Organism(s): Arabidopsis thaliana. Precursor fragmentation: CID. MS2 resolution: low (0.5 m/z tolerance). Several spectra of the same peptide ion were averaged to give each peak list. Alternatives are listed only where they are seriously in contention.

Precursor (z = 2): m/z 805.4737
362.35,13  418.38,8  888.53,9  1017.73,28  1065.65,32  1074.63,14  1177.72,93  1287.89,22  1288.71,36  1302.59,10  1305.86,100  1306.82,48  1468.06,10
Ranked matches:
- [iTRAQ8plex]-QLMNILGVVYR (confidence 0.90)
Explained intensity: 32% | Protein match: Alpha-glucan phosphorylase 2, cytosolic (PHS2, Q9SD76) | Residues: 580-590 | Taxon: Arabidopsis thaliana
Ions assigned:
m/z 1177.72: y_10
m/z 1017.73: b_6
m/z 1074.63: b_7